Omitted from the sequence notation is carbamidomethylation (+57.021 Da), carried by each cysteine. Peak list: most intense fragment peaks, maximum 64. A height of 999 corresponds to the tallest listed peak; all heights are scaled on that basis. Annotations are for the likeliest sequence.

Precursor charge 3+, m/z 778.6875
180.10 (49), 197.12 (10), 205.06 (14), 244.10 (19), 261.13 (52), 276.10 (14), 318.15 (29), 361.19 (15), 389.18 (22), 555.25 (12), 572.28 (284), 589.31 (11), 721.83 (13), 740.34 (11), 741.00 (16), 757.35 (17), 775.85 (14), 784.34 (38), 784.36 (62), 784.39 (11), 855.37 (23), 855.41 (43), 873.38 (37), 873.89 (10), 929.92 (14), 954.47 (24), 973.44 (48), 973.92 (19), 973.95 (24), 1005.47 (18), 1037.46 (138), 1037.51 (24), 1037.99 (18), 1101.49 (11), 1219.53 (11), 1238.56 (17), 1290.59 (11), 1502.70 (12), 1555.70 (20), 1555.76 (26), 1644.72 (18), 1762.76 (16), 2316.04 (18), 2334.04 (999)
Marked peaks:
y(3) 361.19
y(5) 572.28
y(7) 784.36
y(8) 855.41
y(9) 954.47
y(10) 1101.49
y(11) 1238.56
y(13)++ 721.83
y(15) 1644.72
y(16)++ 873.38
y(17)++ 929.92
y(18)++ 973.44
y(20)++ 1037.46
y(21)+++ 741.00
b(2) 261.13
b(3) 318.15
b(4) 389.18
b(6) 589.31
b(14)++ 740.34
b(15)++ 775.85
b(17) 1762.76
y(5)-NH3 555.25
y(20)-CH4SO++ 1005.47
p-CH4SO+++ 757.35
p 2334.04
int M[+15.9949]GA 276.10
Suggested sequence: IM[+15.9949]GASITSDGFHM[+15.9949]VAPDPNGER
Reliability: secure
Chemical formula: C97H152N28O35S2
Mass error: -0.4 ppm
Matched intensity: 85%

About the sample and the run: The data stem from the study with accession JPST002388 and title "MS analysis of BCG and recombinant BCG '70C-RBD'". The study checks expression of a recombinant fusion protein (MPB70 C-terminal region with the SARS-CoV-2 spike receptor-binding domain) in Mycobacterium bovis BCG. Culture filtrate and cell lysate of parental BCG and recombinant BCG 70C-RBD were separated by SDS-PAGE, and bands near 40 and 60 kDa were analysed by LC-MS/MS. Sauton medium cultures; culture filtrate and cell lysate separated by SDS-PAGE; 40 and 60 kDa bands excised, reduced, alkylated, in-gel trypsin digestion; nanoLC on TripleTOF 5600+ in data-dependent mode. Sample details: organism: Mycobacterium bovis BCG; medium: Sauton medium; extract: SDS-PAGE gel band, in-gel trypsin digest. Enzyme: trypsin. The experiment used TripleTOF 5600 as its mass spectrometer.